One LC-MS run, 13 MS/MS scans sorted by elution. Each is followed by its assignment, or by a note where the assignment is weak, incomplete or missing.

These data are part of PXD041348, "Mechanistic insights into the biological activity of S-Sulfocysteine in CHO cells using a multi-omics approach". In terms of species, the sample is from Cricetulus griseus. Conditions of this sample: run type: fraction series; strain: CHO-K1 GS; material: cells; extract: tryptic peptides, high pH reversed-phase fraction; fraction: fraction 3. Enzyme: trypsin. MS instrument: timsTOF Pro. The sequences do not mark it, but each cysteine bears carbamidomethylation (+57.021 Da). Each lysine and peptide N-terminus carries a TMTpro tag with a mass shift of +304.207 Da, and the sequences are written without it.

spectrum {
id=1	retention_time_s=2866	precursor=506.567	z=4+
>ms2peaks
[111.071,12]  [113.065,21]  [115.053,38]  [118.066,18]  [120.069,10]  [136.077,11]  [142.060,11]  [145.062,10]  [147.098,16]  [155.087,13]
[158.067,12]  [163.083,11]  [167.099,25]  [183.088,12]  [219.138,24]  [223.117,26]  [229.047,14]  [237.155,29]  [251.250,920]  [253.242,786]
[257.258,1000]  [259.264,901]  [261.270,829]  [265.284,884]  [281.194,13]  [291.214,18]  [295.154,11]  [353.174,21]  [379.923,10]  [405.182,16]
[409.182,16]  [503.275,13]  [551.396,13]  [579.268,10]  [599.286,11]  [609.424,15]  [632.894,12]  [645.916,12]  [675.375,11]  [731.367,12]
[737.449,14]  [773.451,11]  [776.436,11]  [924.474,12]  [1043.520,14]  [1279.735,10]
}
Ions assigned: no ion series assigned
Hits: unknown

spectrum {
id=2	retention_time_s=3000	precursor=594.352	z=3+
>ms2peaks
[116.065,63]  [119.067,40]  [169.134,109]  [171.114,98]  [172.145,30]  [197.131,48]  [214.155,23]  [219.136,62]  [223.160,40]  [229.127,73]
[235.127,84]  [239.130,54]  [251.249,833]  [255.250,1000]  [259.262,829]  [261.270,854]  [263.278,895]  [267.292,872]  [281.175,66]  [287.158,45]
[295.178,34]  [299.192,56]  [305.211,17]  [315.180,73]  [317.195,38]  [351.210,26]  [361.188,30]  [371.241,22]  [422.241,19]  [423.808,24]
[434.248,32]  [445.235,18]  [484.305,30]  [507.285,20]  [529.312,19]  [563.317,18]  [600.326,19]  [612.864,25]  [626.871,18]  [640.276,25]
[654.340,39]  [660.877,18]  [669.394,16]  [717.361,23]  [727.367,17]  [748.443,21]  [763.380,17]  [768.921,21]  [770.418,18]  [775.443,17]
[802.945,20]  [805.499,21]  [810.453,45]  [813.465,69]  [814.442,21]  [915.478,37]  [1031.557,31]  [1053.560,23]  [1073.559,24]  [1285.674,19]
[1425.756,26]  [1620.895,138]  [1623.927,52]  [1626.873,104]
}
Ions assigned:
m/z 371.24: y3 +PVR
m/z 529.31: y5 +SA
m/z 814.44: y8 +PTS
m/z 915.48: y9 +T
m/z 484.31: b3(2+) +EKT
m/z 626.87: b6(2+) +PTS
Hits:
1. EKTPTSSAPVR - about even

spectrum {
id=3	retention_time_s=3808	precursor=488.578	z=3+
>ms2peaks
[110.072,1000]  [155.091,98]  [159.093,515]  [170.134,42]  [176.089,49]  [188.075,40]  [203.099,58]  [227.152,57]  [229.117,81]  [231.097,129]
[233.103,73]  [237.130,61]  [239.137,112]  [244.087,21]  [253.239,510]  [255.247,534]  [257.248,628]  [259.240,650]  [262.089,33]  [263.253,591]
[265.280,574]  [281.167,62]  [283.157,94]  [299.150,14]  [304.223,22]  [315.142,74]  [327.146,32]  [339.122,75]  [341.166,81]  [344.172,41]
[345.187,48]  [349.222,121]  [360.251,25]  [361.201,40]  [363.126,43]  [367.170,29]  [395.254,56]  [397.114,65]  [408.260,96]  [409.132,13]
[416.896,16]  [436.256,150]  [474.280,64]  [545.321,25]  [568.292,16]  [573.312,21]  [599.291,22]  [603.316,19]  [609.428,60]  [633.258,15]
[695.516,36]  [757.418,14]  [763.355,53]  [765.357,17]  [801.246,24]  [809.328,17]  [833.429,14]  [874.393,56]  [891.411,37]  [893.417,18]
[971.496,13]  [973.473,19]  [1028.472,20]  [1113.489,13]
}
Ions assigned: no ion series assigned
Hits: no confident match

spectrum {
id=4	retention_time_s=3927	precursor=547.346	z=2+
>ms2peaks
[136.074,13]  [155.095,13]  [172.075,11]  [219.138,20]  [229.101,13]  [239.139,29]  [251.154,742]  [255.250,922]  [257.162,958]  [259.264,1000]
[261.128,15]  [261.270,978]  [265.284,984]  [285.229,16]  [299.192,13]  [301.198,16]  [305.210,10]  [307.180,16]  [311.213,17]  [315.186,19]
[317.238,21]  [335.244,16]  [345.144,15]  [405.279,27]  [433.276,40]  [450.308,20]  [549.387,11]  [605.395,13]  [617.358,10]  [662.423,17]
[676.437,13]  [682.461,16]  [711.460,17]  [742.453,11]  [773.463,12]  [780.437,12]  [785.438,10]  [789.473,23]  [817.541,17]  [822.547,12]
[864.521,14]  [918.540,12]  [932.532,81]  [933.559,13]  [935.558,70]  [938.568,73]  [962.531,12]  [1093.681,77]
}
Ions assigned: no ion series assigned
Hits: no reliable match

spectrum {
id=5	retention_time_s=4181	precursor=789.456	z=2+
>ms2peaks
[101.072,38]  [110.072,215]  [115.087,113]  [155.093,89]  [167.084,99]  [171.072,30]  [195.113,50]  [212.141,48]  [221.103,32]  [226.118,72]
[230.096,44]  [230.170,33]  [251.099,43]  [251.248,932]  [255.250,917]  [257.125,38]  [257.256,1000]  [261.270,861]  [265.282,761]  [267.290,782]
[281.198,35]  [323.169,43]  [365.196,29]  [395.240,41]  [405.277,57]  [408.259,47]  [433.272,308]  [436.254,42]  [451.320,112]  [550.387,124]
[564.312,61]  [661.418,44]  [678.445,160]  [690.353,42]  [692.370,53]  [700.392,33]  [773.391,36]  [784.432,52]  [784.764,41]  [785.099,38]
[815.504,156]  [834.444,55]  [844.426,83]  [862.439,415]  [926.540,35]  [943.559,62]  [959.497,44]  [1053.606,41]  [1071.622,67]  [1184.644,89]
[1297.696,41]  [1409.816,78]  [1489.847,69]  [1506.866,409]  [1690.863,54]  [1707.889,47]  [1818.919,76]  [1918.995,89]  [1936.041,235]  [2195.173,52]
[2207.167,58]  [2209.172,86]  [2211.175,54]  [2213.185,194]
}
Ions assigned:
m/z 451.32: y1 +K
m/z 678.45: y3 +VQ
m/z 815.50: y4 +H
m/z 408.26: y4(2+)
m/z 943.56: y5 +Q
m/z 1071.62: y6 +Q
m/z 661.42: y3-17
m/z 926.54: y5-17
m/z 101.07: immonium Q
m/z 110.07: immonium H
Hits:
1. AMQQHVQK - about even
2. AMQQHQVK - less likely

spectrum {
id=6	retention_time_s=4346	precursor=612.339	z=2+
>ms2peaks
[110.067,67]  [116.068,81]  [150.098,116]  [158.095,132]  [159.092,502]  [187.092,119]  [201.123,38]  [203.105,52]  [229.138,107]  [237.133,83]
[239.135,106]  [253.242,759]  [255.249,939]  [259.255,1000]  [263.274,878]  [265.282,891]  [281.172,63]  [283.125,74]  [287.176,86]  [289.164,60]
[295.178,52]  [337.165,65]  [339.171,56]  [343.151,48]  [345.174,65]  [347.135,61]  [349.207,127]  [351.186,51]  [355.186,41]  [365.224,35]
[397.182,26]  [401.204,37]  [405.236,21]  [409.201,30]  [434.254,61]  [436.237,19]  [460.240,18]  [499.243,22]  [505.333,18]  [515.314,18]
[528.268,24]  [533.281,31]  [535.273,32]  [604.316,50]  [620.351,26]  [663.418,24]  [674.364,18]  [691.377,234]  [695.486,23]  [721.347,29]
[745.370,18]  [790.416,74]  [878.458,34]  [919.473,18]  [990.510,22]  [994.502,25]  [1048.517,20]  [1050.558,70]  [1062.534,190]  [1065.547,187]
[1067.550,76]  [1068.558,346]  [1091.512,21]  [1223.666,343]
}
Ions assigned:
m/z 533.28: y4
m/z 604.32: y5 +A
m/z 790.42: y7 +VS
m/z 434.25: b1 +E
m/z 620.35: b3 +VS
m/z 515.31: b2-18
m/z 1223.67: p
m/z 159.09: immonium W
Hits:
1. EVSAWATR - less likely

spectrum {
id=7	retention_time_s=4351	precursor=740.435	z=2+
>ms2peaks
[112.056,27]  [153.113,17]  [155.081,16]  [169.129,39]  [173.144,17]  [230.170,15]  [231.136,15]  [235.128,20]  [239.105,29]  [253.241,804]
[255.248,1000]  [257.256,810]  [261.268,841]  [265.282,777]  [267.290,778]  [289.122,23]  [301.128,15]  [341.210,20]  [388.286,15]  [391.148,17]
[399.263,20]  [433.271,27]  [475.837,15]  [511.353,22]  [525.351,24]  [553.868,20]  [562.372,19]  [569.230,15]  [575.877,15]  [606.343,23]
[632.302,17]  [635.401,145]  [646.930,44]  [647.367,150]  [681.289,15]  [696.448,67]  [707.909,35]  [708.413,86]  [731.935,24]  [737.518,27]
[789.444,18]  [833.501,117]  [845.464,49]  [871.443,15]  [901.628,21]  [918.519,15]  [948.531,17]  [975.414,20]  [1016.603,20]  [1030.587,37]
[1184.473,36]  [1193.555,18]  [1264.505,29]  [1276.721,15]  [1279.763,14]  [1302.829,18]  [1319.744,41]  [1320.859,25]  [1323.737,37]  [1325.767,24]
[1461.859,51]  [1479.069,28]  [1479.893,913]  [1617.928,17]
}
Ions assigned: no ion series assigned
Hits: none found

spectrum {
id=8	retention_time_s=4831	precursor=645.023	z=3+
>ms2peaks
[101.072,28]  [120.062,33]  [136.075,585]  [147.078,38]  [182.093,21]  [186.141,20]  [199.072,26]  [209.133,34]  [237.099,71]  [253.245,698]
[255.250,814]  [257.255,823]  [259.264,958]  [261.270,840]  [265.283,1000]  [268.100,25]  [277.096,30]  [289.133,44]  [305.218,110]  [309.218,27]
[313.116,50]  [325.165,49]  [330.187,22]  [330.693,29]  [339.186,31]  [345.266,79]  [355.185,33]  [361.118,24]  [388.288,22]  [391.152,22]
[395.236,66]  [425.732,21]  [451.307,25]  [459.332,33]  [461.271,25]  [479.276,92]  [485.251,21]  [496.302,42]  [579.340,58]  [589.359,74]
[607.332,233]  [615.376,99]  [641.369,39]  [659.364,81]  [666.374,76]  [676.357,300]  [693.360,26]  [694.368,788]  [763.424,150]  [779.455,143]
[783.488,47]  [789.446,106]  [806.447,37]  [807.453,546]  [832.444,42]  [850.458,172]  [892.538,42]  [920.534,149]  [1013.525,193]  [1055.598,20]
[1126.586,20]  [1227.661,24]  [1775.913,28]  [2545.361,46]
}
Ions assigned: no ion series assigned
Hits: no peptide assigned

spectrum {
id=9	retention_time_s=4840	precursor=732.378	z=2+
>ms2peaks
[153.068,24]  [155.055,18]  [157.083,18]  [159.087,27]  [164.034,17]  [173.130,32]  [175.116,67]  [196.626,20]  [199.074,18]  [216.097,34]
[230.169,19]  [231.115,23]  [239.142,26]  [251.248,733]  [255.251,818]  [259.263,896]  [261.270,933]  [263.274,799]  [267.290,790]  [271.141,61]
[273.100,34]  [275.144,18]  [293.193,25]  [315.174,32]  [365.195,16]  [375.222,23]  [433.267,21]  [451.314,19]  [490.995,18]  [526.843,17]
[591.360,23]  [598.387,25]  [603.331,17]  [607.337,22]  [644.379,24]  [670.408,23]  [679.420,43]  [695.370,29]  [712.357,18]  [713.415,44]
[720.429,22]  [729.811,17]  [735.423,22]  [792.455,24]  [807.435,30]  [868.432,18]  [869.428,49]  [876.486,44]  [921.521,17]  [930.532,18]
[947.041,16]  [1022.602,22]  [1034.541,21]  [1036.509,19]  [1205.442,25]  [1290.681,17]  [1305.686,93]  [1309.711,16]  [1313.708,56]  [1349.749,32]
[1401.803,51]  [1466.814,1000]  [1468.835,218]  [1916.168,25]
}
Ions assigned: no ion series assigned
Hits: none found

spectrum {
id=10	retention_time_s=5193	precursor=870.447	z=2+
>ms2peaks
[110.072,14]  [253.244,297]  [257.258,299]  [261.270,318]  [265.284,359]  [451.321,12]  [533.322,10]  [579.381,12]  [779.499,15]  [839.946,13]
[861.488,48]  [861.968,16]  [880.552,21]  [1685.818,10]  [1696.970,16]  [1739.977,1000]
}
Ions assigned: no ion series assigned
Hits: no reliable match

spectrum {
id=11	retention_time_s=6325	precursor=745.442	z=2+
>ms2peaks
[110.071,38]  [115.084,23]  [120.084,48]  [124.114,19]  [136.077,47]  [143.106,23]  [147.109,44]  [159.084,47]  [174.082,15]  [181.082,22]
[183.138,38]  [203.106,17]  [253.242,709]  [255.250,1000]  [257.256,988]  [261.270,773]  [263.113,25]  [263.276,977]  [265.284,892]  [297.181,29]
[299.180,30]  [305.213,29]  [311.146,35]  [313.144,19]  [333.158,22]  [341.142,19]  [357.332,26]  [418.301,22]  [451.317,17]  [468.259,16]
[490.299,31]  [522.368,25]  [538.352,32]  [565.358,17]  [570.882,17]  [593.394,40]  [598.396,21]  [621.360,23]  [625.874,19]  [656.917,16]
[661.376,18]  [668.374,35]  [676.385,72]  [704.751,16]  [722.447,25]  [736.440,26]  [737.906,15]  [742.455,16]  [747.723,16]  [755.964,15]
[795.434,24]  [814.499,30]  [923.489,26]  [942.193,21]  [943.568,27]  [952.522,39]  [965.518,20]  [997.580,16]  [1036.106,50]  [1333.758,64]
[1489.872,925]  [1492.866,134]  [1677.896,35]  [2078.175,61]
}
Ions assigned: no ion series assigned
Hits: no confident match

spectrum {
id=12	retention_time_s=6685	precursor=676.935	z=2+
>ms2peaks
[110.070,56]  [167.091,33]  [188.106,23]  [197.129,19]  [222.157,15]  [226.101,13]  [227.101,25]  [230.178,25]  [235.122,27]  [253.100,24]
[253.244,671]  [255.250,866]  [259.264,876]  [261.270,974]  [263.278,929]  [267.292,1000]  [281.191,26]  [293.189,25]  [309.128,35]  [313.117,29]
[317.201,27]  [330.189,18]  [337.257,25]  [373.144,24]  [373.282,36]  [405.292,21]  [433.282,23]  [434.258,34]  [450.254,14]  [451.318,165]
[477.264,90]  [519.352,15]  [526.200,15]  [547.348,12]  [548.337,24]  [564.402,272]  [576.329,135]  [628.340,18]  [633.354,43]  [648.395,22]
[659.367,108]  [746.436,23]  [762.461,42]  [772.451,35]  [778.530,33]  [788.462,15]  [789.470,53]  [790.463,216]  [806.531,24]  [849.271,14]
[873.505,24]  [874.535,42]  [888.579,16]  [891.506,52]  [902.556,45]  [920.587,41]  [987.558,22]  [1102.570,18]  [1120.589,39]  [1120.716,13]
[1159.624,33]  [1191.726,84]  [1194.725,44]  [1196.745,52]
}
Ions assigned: no ion series assigned
Hits: no confident match

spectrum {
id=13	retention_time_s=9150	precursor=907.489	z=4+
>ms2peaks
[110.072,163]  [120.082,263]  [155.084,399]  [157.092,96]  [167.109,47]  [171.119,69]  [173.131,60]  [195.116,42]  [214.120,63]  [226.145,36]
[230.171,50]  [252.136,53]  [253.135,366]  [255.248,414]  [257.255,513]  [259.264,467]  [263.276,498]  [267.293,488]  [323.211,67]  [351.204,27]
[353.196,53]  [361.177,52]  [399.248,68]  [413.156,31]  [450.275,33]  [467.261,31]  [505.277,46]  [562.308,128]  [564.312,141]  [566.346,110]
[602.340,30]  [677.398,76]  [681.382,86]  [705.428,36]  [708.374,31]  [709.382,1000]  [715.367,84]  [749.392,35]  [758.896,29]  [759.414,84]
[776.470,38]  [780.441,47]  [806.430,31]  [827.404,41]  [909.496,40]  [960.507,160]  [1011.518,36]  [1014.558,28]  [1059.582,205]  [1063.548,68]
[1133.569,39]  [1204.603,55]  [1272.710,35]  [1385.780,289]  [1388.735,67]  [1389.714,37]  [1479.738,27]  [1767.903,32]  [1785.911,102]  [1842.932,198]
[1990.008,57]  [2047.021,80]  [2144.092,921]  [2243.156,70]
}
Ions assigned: no ion series assigned
Hits: none found